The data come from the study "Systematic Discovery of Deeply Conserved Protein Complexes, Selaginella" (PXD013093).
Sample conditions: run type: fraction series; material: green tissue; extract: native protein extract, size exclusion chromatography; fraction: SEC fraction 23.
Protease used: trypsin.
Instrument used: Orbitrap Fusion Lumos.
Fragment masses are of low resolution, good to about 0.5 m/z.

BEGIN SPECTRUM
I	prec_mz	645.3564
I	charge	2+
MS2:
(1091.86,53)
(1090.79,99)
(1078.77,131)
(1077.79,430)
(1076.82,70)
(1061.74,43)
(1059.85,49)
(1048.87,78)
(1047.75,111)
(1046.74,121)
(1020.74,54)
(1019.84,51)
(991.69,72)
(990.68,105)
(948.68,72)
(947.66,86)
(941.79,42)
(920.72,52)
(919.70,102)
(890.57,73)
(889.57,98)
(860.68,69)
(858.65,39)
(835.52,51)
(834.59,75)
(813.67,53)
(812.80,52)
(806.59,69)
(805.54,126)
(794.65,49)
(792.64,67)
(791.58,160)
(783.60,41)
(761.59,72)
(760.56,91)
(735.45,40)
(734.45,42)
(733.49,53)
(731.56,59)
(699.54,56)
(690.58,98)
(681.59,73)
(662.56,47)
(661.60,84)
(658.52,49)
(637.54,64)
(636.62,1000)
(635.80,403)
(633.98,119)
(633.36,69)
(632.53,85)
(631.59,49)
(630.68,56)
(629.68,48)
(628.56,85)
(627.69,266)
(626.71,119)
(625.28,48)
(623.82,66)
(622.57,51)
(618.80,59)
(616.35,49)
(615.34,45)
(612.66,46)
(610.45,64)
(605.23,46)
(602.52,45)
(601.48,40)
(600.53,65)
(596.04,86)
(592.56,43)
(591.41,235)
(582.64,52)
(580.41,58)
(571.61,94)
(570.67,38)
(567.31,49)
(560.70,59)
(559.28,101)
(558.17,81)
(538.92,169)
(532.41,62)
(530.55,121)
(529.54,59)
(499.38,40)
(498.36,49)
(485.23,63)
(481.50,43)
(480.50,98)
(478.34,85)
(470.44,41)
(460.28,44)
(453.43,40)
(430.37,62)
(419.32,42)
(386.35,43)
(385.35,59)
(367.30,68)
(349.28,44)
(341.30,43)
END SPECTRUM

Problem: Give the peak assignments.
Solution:
* 349.28 = y3
* 478.34 = y4
* 591.41 = y5
* 690.58 = y6
* 791.58 = y7
* 919.70 = y8
* 1020.74 = y9
* 1077.79 = y10
* 596.04 = y11++
* 600.53 = b6
* 699.54 = b7
* 812.80 = b8
* 941.79 = b9
* 681.59 = b7-H2O
* 794.65 = b8-H2O
* 636.62 = p-H2O++
* 592.56 = y5 iso1
* 792.64 = y7 iso1
* 920.72 = y8 iso1
* 1078.77 = y10 iso1

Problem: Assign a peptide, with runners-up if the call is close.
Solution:
1. VIGTQTVLESSR [very strong, 99%]